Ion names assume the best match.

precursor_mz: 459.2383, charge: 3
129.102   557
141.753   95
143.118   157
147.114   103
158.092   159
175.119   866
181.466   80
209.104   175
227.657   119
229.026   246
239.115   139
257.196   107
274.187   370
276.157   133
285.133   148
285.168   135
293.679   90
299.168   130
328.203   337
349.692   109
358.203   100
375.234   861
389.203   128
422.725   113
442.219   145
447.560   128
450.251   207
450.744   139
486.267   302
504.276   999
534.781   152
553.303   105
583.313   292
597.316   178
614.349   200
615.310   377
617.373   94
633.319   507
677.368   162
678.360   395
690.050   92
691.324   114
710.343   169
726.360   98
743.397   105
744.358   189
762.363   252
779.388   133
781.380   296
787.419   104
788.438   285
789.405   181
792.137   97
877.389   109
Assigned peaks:
| m/z | ion |
|---|---|
| 129.102 | b2^2 |
| 158.092 | y1-NH3 |
| 175.119 | y1 |
| 257.196 | b2 |
| 299.168 | b5-NH3^2 |
| 375.234 | y3 |
| 486.267 | y4-H2O |
| 504.276 | y4 |
| 597.316 | b5-NH3 |
| 614.349 | b5 |
| 615.310 | y5-H2O |
| 633.319 | y5 |
| 726.360 | b6-NH3 |
| 743.397 | b6 |
| 744.358 | y6-H2O |
| 762.363 | y6 |
| 877.389 | y7 |
Possible peptides:
- KKELDEEESIR - high
Modifications: none | Chemical formula: C57H98N16O23 | Precursor error: -4.4 ppm | Backbone bonds with an ion: 7 of 10 | From protein: KIF-binding protein (KIFBP, Q96EK5) | Protein's organism: Homo sapiens | Precursor neutral mass: 1374.693 Da | Stretches of unproven order: E3-L4, S9-I10

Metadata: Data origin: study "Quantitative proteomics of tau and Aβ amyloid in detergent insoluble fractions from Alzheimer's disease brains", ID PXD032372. Species: Homo sapiens. Experimental condition: material: frontal cortex; clinical group: Alzheimer's disease. Proteins were proteolysed with trypsin. Acquisition details: instrument Orbitrap Eclipse, fragmentation HCD.